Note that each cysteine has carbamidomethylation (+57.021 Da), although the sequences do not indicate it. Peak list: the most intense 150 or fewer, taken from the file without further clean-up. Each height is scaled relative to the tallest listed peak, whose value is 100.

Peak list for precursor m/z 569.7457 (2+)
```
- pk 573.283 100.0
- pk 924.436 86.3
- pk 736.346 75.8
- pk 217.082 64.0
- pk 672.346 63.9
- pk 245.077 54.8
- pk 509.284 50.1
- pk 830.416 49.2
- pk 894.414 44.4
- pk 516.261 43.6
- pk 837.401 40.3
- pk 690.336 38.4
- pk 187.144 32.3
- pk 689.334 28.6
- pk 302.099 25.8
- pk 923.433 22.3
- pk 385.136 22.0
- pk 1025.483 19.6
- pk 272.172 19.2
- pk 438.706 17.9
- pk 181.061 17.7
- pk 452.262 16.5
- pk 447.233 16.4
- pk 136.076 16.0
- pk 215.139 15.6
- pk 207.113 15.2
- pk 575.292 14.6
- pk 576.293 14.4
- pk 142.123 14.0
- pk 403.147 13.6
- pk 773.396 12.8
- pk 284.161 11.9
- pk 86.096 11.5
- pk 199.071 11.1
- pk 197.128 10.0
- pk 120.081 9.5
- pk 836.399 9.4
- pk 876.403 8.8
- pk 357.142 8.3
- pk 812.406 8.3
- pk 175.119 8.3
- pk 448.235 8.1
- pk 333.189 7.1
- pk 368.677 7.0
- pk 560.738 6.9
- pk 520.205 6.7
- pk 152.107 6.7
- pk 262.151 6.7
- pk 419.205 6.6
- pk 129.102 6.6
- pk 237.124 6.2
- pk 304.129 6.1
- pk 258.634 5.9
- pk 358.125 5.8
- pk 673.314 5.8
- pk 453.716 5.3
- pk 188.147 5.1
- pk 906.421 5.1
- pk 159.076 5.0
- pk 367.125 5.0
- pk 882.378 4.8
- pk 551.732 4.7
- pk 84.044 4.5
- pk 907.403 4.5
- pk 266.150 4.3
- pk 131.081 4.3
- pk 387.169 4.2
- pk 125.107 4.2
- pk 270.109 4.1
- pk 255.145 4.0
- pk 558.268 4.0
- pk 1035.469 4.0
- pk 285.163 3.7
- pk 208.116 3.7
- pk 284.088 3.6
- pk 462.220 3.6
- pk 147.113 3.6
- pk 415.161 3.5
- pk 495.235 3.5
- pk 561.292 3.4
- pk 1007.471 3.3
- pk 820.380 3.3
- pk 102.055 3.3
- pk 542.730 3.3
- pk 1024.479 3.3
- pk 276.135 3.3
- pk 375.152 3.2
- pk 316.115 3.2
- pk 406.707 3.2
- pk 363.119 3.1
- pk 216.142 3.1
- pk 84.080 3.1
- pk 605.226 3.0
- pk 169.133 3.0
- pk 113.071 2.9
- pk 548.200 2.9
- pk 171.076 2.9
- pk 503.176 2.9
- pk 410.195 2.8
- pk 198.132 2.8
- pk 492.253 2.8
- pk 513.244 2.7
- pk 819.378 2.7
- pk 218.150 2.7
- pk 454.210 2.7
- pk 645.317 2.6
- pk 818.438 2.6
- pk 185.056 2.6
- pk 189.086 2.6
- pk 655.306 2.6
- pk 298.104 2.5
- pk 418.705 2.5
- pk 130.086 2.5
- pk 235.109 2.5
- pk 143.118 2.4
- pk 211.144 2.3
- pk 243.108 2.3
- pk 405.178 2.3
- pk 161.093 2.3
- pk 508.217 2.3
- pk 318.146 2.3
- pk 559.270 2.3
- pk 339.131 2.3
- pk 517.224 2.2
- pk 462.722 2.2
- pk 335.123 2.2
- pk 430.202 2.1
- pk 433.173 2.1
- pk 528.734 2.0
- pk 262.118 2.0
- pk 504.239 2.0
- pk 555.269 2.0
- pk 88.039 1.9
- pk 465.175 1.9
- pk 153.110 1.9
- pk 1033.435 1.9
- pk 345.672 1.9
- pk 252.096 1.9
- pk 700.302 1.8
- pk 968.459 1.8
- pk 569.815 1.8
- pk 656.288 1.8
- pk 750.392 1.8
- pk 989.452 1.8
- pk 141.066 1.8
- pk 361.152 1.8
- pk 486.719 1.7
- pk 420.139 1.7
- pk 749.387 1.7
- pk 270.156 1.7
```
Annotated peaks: immonium E-H2O = 84.044, a1 = 88.039, immonium E = 102.055, int(GT-CO) = 131.081, immonium Y = 136.076, int(GT-H2O) = 141.066, int(GT) = 159.076, y1 = 175.119, a2 = 217.082, b2 = 245.077, y2-NH3 = 255.145, y2 = 272.172, b3-H2O = 284.088, b3 = 302.099, int(YGP) = 318.146, y6^2 = 368.677, a4 = 375.152, b4-H2O = 385.136, b4 = 403.147, y7-H2O^2 = 410.195, y3 = 419.205, y8-H2O^2 = 438.706, y4-CH4SO = 452.262, y5-CH4SO = 509.284, y4 = 516.261, b5-H2O = 548.200, precursor-H2O^2 = 560.738, y5 = 573.283, b6-H2O = 605.226, y6-CH4SO = 672.346, y6 = 736.346, y7-CH4SO = 773.396, y7-H2O = 819.378, y8-CH4SO = 830.416, y7 = 837.401, y8-H2O = 876.403, y8 = 894.414
First choice: DEGTYGPM[+15.9949]PR (very high)
Modifications: oxidation on M8; Theoretical neutral mass: 1137.4761 Da; Mass error: +0.7 ppm; Protein match: prolycopene isomerase (KIW84_062501, A0A9D4W8L5); Residues: 544-553; Organism: Pisum sativum; Residues whose order the peaks leave open: D1-E2
Likely co-fragmented peptide: LTSFNQNASR, charge 2, m/z 569.29; its peaks: b2 = 215.139, y2 = 262.151, y3 = 333.189, y4 = 447.233, y5 = 575.292, y6 = 689.334, y7 = 836.399, y8 = 923.433, y9 = 1024.479

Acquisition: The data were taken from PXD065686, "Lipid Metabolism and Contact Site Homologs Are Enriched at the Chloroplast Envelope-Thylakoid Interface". Species sampled: Lathyrus oleraceus. The sample: material: chloroplast membrane fraction; extract: sucrose gradient membrane fraction, in-gel tryptic digest. The enzyme used for digestion was trypsin. The experiment used Orbitrap Eclipse as its mass spectrometer.